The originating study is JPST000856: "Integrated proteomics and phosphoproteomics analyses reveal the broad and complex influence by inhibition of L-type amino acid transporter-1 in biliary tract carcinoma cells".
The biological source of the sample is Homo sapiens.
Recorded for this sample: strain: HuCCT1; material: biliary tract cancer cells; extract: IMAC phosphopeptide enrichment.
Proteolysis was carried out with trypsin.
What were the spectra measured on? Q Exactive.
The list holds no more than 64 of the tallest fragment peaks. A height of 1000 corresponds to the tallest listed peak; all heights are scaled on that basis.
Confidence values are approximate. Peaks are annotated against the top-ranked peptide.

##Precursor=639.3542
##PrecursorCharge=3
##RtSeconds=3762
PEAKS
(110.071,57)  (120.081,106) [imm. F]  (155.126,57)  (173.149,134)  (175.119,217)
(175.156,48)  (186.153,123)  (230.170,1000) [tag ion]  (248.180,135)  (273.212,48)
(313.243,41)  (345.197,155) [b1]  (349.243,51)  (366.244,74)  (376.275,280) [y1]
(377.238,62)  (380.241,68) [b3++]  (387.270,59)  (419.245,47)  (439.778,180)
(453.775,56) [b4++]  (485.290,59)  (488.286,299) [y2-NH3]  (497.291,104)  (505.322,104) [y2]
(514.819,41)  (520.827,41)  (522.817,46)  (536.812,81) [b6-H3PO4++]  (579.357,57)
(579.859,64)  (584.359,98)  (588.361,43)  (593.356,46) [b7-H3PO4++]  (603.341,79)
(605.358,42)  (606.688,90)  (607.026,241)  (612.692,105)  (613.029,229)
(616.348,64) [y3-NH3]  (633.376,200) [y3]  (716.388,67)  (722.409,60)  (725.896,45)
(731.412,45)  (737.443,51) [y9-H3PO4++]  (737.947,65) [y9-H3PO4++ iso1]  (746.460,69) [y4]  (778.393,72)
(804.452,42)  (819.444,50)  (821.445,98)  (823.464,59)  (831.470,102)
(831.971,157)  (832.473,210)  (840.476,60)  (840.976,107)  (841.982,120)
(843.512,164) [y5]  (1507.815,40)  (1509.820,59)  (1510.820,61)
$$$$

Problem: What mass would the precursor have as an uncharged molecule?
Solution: First m/z − 1.00728, then × 3: 1915.041 Da.

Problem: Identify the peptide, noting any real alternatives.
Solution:
#1 [+229.1629]-DGK[+229.1629]FS[+79.9663]PIQEK[+229.1629]: confident

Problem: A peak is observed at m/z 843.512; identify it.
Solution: The peak at m/z 843.512 belongs to y5, i.e. the last 5 residues (PIQEK), charge 1+.

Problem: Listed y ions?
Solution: y1, y2, y3, y4 and y5.

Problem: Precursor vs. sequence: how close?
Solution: The computed m/z is 639.3548; the error is therefore -0.9 ppm.